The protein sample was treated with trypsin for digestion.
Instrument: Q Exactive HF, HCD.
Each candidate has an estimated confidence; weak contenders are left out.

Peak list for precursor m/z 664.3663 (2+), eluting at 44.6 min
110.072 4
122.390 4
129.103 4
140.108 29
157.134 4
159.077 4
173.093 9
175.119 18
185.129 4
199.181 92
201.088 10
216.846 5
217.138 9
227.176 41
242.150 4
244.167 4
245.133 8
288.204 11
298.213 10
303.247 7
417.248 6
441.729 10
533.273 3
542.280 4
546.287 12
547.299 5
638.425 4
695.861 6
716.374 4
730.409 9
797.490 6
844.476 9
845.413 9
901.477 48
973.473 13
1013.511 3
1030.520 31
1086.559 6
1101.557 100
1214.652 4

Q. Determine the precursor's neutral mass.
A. 1326.718 Da, i.e. (m/z − 1.00728) × 2.

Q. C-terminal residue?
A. R (arginine).

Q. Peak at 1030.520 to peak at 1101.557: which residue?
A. The residue mass of alanine (A) is 71.037, which matches the gap of 71.037.

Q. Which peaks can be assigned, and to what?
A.
y1 +R	175.119
y2 +L	288.204
y3 +E	417.248
y4 +E	546.287
y5 +K[Propionyl]	730.409
y7 +GN	901.477
y8 +E	1030.520
y9 +A	1101.557
y10 +I	1214.652
b2 +LI	227.176
b3 +A	298.213
y9-H2O²⁺	542.280
a2	199.181
internal IA-CO	157.134
internal AE-CO	173.093
internal IA	185.129
internal AE	201.088

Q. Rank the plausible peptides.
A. LIAEGNK[Propionyl]EELR
Conf.: fairly confident, 90%

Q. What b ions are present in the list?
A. b2 and b3.

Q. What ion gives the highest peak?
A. m/z 1101.557 represents y9, namely the last 9 residues (AEGNKEELR), charge 1+.

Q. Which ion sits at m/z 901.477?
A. The m/z 901.477 peak is y7, meaning the last 7 residues (GNKEELR), charge 1+.